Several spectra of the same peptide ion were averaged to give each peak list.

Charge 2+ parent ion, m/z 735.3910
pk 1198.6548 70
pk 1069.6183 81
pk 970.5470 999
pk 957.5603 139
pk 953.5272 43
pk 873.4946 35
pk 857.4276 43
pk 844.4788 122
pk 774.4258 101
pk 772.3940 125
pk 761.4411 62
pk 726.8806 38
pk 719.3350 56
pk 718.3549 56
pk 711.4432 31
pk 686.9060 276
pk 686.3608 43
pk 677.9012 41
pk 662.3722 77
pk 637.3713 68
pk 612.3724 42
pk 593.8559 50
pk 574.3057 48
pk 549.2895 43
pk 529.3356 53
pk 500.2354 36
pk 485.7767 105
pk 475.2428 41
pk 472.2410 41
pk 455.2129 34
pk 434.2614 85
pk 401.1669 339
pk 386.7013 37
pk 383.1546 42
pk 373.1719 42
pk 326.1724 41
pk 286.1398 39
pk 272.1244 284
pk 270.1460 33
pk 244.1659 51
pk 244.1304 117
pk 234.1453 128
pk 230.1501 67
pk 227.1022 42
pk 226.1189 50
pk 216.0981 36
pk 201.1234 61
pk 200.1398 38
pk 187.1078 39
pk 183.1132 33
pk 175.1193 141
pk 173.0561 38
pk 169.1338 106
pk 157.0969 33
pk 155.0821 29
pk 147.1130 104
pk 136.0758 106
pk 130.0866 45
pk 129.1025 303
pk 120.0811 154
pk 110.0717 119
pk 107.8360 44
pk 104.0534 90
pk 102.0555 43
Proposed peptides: {"DGVEVPVSLVYHR": "99%"}
Mods: none
Chemical formula: C66H104N18O20
Share of listed intensity explained: 58%
Bonds covered: 9 of 12
Source protein: Protease 2 (ptrB, P24555)
Taxon: Escherichia coli
Stretches of unproven order: D1-G2, S8-L9, Y11-H12
Peak annotations: imm. E 102.06, imm. H 110.07, int GV-CO 129.10, imm. Y 136.08, int GV 157.10, b2+ 173.06, y1+ 175.12, int SL-H2O 183.11, int VS 187.11, int SL 201.12, a3+ 244.13, b3+ 272.12, int GVE 286.14, int EVP 326.17, a4+ 373.17, b4-H2O+ 383.15, b4+ 401.17, a5+ 472.24, y3+ 475.24, y8++ 485.78, b5+ 500.24, y4+ 574.31, precursor-NH3++ 726.88, y6+ 774.43, y7+ 873.49, y8-NH3+ 953.53, y8+ 970.55, y9+ 1069.62, y10+ 1198.65

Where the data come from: The sample under study is from Escherichia coli. The fragmentation method was HCD.